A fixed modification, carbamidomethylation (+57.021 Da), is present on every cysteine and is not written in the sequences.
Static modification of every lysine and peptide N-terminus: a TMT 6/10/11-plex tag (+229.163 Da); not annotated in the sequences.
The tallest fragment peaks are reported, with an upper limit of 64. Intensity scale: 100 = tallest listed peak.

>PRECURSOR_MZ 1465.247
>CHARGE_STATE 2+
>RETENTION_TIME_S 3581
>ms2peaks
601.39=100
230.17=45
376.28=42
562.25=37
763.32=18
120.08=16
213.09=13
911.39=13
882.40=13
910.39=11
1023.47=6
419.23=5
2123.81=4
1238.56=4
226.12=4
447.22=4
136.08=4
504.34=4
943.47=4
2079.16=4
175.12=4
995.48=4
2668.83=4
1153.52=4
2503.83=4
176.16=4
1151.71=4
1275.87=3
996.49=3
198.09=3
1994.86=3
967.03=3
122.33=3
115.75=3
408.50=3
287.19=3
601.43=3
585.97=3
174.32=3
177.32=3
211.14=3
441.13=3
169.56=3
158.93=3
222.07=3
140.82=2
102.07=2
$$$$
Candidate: GCDSNFIENVLGYPDFASIPQK (0.90)
Elemental formula: C126[13C]8H203N29[15N]2O40S
Calculated monoisotopic mass: 2928.4733 Da
Backbone bonds with an ion: 9 of 21
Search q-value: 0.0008
Source protein: SEC24 homolog B, COPII coat complex component (Sec24b, Q80ZX0)
Marked peaks: 120.08 -> imm F, 136.08 -> imm Y, 211.14 -> IP internal, 213.09 -> PD internal, 226.12 -> PQ internal, 230.17 -> intact tag, 287.19 -> b1, 376.28 -> y1, 419.23 -> a2, 447.22 -> b2, 504.34 -> y2, 562.25 -> b3, 601.39 -> y3, 763.32 -> b5, 882.40 -> a6, 910.39 -> b6, 911.39 -> b6 iso1, 995.48 -> a7, 1023.47 -> b7

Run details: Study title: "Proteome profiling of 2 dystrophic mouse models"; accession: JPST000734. The origin of the sample is Mus musculus. Experimental condition: strain: C57BL/6 background; material: tibialis anterior muscle; health: mixed: healthy and Duchenne muscular dystrophy models; multiplexed genotypes: wild type, mdx, mdx52 (3 mice each); fraction: IEF fraction 14. The proteins underwent trypsin digestion. Measured on Q Exactive (HCD).